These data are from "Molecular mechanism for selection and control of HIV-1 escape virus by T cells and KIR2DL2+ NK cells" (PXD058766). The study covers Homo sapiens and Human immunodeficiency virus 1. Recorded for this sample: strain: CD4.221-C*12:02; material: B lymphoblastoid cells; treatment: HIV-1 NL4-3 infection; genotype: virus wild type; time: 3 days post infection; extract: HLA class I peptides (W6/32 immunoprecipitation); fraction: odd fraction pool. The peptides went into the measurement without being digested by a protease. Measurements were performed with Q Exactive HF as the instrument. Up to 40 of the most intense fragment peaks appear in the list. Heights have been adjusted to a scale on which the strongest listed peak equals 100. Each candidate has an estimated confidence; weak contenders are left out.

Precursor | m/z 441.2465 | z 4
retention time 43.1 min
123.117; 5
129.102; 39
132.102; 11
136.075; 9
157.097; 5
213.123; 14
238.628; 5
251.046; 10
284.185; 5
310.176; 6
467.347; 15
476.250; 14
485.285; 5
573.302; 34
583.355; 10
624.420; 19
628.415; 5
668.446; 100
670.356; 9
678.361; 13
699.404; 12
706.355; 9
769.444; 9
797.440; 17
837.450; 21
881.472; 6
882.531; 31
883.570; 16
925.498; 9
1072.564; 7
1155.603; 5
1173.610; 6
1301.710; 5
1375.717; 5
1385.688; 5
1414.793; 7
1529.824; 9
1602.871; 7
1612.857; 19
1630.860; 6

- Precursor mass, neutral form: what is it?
  A neutral mass of 1760.957 Da follows from (m/z − 1.00728) × 4.

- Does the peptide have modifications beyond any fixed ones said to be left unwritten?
  No modifications to list.

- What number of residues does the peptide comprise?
  A total of 14 residues.

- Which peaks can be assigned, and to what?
  - y1, 132.10
- a6, 769.44
- b6, 797.44
- b7, 925.50
- b8, 1072.56
- b9-H2O, 1155.60
- b9, 1173.61
- b10, 1301.71
- b11, 1414.79
- b12, 1529.82
- a13, 1602.87
- b13-H2O, 1612.86
- b13, 1630.86

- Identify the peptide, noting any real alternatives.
  VKFREHQFTKIDTI - 98%

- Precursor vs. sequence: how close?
  Using the theoretical m/z of 441.2466, one obtains an error of -0.3 ppm.

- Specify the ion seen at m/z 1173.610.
  m/z 1173.610: b9, the first 9 residues (VKFREHQFT), charge 1+.